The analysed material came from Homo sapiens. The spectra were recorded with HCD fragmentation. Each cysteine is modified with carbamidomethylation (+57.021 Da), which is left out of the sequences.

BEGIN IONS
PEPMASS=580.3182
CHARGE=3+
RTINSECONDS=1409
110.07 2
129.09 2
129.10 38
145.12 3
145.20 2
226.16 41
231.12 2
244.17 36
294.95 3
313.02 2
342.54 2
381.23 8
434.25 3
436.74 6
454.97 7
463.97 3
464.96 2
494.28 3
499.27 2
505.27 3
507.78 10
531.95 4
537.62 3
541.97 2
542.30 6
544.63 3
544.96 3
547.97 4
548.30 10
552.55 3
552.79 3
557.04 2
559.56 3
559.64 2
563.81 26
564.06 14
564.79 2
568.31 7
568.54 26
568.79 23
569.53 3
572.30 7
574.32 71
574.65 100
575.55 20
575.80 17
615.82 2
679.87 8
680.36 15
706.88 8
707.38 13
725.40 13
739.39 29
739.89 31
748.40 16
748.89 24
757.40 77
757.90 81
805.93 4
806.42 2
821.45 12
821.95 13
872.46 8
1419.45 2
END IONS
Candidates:
1. PKTFKQHFESKHPK - very high, 99%
Theoretical neutral mass: 1737.9315 Da
Explained intensity: 72%
Cleavages seen: 10 of 13
Source protein: Zinc finger protein 706 (ZNF706, Q9Y5V0)
Position in protein: 51-64
Organism: Homo sapiens
Observed mass: 1737.933 Da
Order not shown by the fragments: F4-Q6, P13-K14
Fragment annotation: 110.07 = H immonium | 129.10 = y1-18 | 226.16 = b2 | 244.17 = y2 | 381.23 = y3 | 434.25 = b7(2+) | 436.74 = y7(2+) | 499.27 = b8-17(2+) | 505.27 = y8(2+) | 507.78 = b8(2+) | 547.97 = y13(3+) | 572.30 = b9(2+) | 574.32 = parent-18(3+) | 574.65 = parent-17(3+) | 615.82 = b10(2+) | 679.87 = b11(2+) | 706.88 = y11(2+) | 707.38 = y6-18 | 725.40 = y6 | 739.39 = b12-18(2+) | 739.89 = b12-17(2+) | 748.40 = b12(2+) | 748.89 = y12-17(2+) | 757.40 = y12(2+) | 757.90 = y12(2+) isotope | 821.45 = y13(2+) | 872.46 = y7